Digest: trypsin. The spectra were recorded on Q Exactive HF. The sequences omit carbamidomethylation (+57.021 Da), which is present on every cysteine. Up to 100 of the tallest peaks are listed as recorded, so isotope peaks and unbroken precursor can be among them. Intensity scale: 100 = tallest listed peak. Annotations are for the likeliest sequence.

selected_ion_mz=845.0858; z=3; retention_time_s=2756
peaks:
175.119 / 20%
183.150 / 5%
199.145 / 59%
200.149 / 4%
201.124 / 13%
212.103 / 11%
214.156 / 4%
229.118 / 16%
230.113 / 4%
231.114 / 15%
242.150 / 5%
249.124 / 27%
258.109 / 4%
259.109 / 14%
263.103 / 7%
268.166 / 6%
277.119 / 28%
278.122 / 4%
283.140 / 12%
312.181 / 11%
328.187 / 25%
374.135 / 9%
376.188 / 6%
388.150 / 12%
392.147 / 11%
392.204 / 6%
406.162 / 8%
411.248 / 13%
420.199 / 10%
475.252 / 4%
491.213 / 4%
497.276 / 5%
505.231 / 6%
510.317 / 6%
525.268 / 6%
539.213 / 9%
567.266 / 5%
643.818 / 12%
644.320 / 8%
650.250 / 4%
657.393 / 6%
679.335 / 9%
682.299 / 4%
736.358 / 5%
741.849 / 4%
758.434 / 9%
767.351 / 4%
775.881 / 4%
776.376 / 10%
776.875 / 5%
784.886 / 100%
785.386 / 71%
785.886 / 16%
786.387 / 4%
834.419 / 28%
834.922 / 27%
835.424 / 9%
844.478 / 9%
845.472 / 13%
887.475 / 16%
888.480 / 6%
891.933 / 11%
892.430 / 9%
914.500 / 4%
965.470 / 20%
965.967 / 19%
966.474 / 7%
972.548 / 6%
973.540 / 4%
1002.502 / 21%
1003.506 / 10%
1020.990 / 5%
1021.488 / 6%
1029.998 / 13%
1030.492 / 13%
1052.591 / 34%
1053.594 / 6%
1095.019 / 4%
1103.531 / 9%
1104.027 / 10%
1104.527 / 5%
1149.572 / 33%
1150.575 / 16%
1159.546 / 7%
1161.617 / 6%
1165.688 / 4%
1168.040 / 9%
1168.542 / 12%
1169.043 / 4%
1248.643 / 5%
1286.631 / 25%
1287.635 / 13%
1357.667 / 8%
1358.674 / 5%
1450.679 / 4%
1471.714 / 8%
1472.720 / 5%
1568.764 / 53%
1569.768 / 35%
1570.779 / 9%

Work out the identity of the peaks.
mz,ion
784.89,y13^2+
785.39,y13^2+ isotope
199.15,b2
1568.76,y13
1569.77,y13 isotope
1149.57,y9
834.42,y14^2+
277.12,internal EF
834.92,y14^2+ isotope
249.12,internal TF
328.19,b3
1286.63,y10
1002.50,y8
965.47,b8
175.12,y1
785.89,y13^2+ 2nd isotope
229.12,internal VE
887.48,y7
1150.58,y9 isotope
231.11,internal TF-H2O
259.11,internal EF-H2O
1030.49,y17^2+ isotope
411.25,y3
201.12,internal VE-CO
1287.64,y10 isotope
1030.00,y17^2+
1168.54,y19^2+ isotope
283.14,internal PNA
388.15,internal EFE-H2O
643.82,y10^2+
392.15,internal EFD
312.18,y2
891.93,y15^2+
212.10,internal PN
1104.03,y18^2+ isotope
420.20,internal PNAH
776.38,y13-NH3^2+
1003.51,y8 isotope
1570.78,y13 2nd isotope
835.42,y14^2+ 2nd isotope
1103.53,y18^2+
758.43,y6
1168.04,y19^2+
679.34,y11^2+
374.14,internal EFD-H2O
539.21,internal FEFD
892.43,y15^2+ isotope
1357.67,y11
406.16,internal EFE
644.32,y10^2+ isotope
1471.71,y12
966.47,b8 isotope
263.10,internal FD
376.19,internal VEF
1021.49,y17-H2O^2+ isotope
510.32,y4
505.23,internal VEFE
888.48,y7 isotope
1358.67,y11 isotope
736.36,y12^2+
1472.72,y12 isotope
1020.99,y17-H2O^2+
567.27,internal PNAHF
1104.53,y18^2+ 2nd isotope
776.88,y13-NH3^2+ isotope
775.88,y13-H2O^2+
786.39,y13^2+ 3rd isotope
1169.04,y19^2+ 2nd isotope
475.25,b4
491.21,internal EFDV
200.15,b2 isotope
1095.02,y18-NH3^2+
682.30,internal PNAHFD
278.12,internal EF isotope

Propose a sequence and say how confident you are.
VVEFEFDVPNAHFDETFVVHR 99%